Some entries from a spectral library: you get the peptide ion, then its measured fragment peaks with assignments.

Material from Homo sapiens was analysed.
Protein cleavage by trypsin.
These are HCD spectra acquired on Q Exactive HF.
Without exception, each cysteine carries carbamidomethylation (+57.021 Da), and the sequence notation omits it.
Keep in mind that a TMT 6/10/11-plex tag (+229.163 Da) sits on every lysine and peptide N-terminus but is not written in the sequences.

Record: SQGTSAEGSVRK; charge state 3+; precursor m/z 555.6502
<pre>
[110.072] 13
[112.087] 10 [immonium R-NH3]
[115.087] 10
[175.119] 10
[176.160] 5
[186.153] 5
[188.160] 10
[208.430] 8
[208.436] 9
[230.170] 100 [intact tag]
[230.176] 6
[248.181] 14
[258.156] 7
[286.151] 23
[289.207] 7 [a1]
[317.202] 12 [b1]
[327.674] 5
[336.679] 6
[364.729] 14
[376.276] 33 [y1]
[388.253] 29 [y5²⁺]
[413.255] 6
[418.240] 7
[431.223] 11
[433.297] 6
[445.260] 11 [b2]
[502.282] 10 [b3]
[515.350] 16 [y2-NH3]
[523.815] 5
[603.331] 11 [b4]
[610.843] 8 [y10²⁺]
[614.419] 7 [y3-NH3]
[631.398] 16
[654.341] 21
[666.361] 6 [y11-NH3²⁺]
[672.351] 9 [b5-H2O]
[679.408] 11
[690.362] 17 [b5]
[718.388] 10
[728.451] 20
[733.404] 5 [a6]
[745.397] 6
[745.895] 7
[753.389] 5
[753.907] 15
[754.407] 35
[758.472] 13 [y5-NH3]
[761.398] 14 [b6]
[775.498] 5 [y5]
[825.503] 16
[862.446] 5 [a7]
[887.516] 6 [y6-NH3]
[890.441] 12 [b7]
[947.464] 6 [b8]
[952.518] 7
[953.518] 8
[955.530] 8
[1034.498] 6 [b9]
[1062.613] 5 [y8]
[1150.551] 5
[1220.678] 5 [y10]
[1348.677] 7
[1350.683] 10
[1354.700] 6
</pre>
Estimated confidence: firm, 99%

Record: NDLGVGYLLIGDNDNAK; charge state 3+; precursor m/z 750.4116
<pre>
[110.072] 2
[119.049] 5
[120.081] 3
[136.076] 69 [immonium Y]
[173.056] 2 [int(GD)]
[173.150] 2
[183.113] 2
[186.153] 2
[193.097] 8 [int(GY-CO)]
[199.180] 6 [int(LL-CO)]
[221.092] 3 [int(GY)]
[227.175] 3 [int(LL)]
[230.077] 2 [int(DN)]
[230.170] 28 [intact tag]
[230.176] 4
[248.181] 1
[249.160] 2
[286.140] 1 [int(DLG)]
[301.114] 4 [int(DNA)]
[313.244] 2
[334.176] 2 [int(GYL)]
[344.213] 4 [b1]
[364.711] 4
[375.271] 1
[376.275] 29 [y1]
[384.297] 2
[393.221] 7
[402.126] 1 [int(GDND)]
[414.199] 2
[441.318] 2
[447.312] 19 [y2]
[451.750] 2
[459.240] 22 [b2]
[505.318] 2
[512.354] 2
[527.302] 2
[544.329] 4 [a3]
[561.356] 23 [y3]
[572.324] 12 [b3]
[628.342] 2
[629.346] 41 [b4]
[659.355] 1 [y4-NH3]
[676.383] 7 [y4]
[700.419] 9 [a5]
[727.408] 1
[728.414] 25 [b5]
[773.400] 3 [y5-NH3]
[784.432] 5
[785.435] 100 [b6]
[790.426] 10 [y5]
[888.426] 2 [y6-NH3]
[905.452] 6 [y6]
[920.504] 23 [a7]
[944.463] 2 [y7-H2O]
[945.448] 7 [y7-NH3]
[947.497] 4
[948.499] 67 [b7]
[962.474] 25 [y7]
[1033.588] 5 [a8]
[1058.534] 3 [y8-NH3]
[1061.583] 27 [b8]
[1075.558] 7 [y8]
[1174.667] 5 [b9]
[1188.642] 2 [y9]
</pre>
Estimated confidence: firm, 99%